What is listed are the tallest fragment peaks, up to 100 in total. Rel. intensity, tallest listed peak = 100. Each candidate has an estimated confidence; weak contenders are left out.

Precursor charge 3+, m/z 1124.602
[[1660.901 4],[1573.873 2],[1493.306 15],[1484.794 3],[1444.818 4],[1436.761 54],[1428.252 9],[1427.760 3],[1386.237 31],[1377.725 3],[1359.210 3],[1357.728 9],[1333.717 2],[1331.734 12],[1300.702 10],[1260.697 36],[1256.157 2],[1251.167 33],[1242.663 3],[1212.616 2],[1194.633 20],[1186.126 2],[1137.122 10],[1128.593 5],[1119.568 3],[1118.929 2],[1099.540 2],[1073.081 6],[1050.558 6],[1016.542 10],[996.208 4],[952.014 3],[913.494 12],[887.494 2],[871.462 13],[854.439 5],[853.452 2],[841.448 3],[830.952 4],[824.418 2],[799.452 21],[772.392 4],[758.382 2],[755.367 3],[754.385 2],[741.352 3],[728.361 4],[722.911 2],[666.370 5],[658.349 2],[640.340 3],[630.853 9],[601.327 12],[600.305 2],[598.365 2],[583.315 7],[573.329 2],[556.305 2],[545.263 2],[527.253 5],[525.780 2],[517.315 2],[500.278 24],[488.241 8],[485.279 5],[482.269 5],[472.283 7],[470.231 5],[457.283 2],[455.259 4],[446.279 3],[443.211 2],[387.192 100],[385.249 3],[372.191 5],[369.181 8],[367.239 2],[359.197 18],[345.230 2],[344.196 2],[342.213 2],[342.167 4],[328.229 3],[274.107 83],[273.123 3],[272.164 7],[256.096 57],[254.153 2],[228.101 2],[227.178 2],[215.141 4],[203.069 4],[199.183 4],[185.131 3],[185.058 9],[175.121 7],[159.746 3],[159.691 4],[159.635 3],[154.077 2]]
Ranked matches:
* DSALITGNVLDQIEELSELAPLHNPANATGIR (very high)
Modified residues: none
Formula: C145H239N41O51
Monoisotopic mass: 3370.7369 Da
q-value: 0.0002
Organism: Carnobacterium maltaromaticum
Residues the ladder does not order: D1-S2, P21-L22, P25-N27, G30-I31
Explained peaks:
387.192	b4
274.107	b3
256.096	b3-H2O
1436.761	y27^2+
1260.697	y12
1251.167	y23^2+
1386.237	y26^2+
500.278	b5
799.452	y8
1194.633	y22^2+
359.197	a4
1493.306	y28^2+
871.462	b9
913.494	y9
601.327	b6
1331.734	y13
1016.542	y19^2+
1137.122	y21^2+
1300.702	y24^2+
185.058	b2-H2O
1357.728	y25^2+
630.853	y12^2+
1428.252	b27^2+
369.181	b4-H2O
472.283	a5
175.121	y1
272.164	int SAL
583.315	b6-H2O
1050.558	y10
1073.081	y20^2+
666.370	y13^2+
1128.593	y21-NH3^2+
372.191	int TGNV
482.269	b5-H2O
854.439	b9-NH3
830.952	y16^2+
215.141	int IT
199.183	int LI-CO
1660.901	y16
203.069	b2
1444.818	y14
772.392	b8
755.367	b8-NH3
952.014	y18^2+
1427.760	y27-H2O^2+
640.340	b7-H2O
446.279	y4
385.249	int SALI
1377.725	y26-NH3^2+
1484.794	y28-NH3^2+
273.123	int TGN
185.131	int AL
328.229	int LIT
887.494	y17^2+
1118.929	precursor-NH3^3+
658.349	b7
1573.873	y15
227.178	int LI
345.230	y3
517.315	y5
853.452	b9-H2O
573.329	a6
254.153	int SAL-H2O
754.385	b8-H2O
525.780	y10^2+
722.911	y14^2+

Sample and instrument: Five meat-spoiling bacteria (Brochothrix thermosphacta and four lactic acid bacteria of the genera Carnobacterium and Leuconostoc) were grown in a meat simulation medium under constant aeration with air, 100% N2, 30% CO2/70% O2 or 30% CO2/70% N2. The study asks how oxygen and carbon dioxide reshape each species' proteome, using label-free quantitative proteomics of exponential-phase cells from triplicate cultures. The sample: material: bacterial cells; medium: meat simulation medium; time: exponential growth phase. Cleaved with trypsin. Mass spectrometer Q Exactive HF-X, fragmentation HCD.